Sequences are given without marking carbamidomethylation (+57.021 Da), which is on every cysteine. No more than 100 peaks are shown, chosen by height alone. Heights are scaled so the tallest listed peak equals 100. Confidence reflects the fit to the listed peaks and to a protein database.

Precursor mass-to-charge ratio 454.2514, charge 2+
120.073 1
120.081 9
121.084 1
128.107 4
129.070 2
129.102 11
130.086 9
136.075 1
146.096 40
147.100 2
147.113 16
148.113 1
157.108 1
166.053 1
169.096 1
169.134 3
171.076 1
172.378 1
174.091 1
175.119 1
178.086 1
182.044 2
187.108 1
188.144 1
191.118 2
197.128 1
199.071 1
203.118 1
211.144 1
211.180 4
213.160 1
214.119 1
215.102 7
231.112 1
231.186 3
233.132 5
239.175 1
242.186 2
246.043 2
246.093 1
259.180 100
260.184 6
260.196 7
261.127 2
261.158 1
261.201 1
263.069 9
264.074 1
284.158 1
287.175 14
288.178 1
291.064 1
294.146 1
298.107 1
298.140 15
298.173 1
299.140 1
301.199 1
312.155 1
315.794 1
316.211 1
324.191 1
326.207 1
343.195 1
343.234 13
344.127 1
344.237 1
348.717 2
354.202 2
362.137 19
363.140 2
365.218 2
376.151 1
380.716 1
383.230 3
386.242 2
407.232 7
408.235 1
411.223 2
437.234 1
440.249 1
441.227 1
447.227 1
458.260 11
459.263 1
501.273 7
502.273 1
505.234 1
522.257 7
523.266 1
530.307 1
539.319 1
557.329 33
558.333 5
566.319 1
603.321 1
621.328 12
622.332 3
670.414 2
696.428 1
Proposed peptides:
#1 [Delta:H(2)C(2)]-FIVDM[Oxidation]IK: probable, 85%
Modified residues: an acetaldehyde adduct on the N-terminus and oxidation on M5
Theoretical neutral mass: 906.4885 Da
Error: -0.3 ppm
Share of listed intensity explained: 83%
Bond coverage: 6 of 6
Precursor neutral mass: 906.488 Da
Peak identities:
mz,ion
259.180,a2+
146.096,a1+
557.329,y5-CH4SO+
362.137,internal VDM[Oxidation]
147.113,y1+
287.175,b2+
343.234,y3-CH4SO+
621.328,y5+
129.102,y1-H2O+
458.260,y4-CH4SO+
120.081,immonium F
130.086,y1-NH3+
263.069,internal DM[Oxidation]
260.196,y2+
407.232,y3+
501.273,b4+
215.102,internal VD
522.257,y4+
260.184,a2+ isotope
558.333,y5-CH4SO+ isotope
233.132,internal M[Oxidation]I-CO
622.332,y5+ isotope
363.140,internal VDM[Oxidation] isotope
242.186,y2-H2O+
386.242,b3+
261.127,internal M[Oxidation]I
670.414,y6-CH4SO+
147.100,a1+ isotope
187.108,internal VD-CO
502.273,b4+ isotope
344.237,y3-CH4SO+ isotope
288.178,b2+ isotope
459.263,y4-CH4SO+ isotope
174.091,b1+
264.074,internal DM[Oxidation] isotope
261.201,y2+ isotope
603.321,y5-H2O+
376.151,internal DM[Oxidation]I
121.084,immonium F isotope
505.234,y4-NH3+
408.235,y3+ isotope
213.160,internal IV

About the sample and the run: Digestion protease: trypsin. Spectra from Q Exactive.